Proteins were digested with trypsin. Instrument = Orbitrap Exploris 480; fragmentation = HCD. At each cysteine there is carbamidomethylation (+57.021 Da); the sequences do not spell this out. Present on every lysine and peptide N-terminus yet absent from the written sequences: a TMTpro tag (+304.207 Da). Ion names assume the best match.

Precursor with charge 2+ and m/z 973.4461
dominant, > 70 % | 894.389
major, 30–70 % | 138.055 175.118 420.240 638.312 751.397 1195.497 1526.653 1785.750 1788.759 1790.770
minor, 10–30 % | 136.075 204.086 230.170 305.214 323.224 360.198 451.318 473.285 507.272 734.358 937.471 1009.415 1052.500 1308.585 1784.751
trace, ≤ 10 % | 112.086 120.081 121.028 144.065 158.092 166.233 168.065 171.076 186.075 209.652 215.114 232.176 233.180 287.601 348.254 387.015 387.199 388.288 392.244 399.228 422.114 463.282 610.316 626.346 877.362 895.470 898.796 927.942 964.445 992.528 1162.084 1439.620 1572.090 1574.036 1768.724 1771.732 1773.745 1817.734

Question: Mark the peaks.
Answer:
112.09	immonium R-NH3
158.09	y(1)-NH3
175.12	y(1)
215.11	y(2)-NH3
305.21	tag ion
360.20	y(4)
392.24	a(1)
420.24	b(1)
422.11	internal CTC
473.29	y(5)
507.27	b(2)
610.32	a(3)
638.31	b(3)
734.36	y(7)
751.40	b(4)
877.36	y(8)-NH3
894.39	y(8)
937.47	b(5)
964.45	parent-H2O++
1009.42	y(9)
1052.50	b(6)
1195.50	y(10)
1308.59	y(11)
1439.62	y(12)
1526.65	y(13)

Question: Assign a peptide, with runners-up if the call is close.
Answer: DSMIWDCTCIGAGR
Estimated confidence: 99%
Lower-ranked matches: none close

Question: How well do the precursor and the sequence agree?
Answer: The mass error is -2.1 ppm, as the calculated m/z is 973.4481.

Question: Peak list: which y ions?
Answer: y1, y4, y5, y7, y8, y9, y10, y11, y12 and y13.

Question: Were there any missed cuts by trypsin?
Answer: None present.

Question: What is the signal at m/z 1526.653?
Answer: Identity of m/z 1526.653: y(13) - the last 13 residues (SMIWDCTCIGAGR), charge 1+.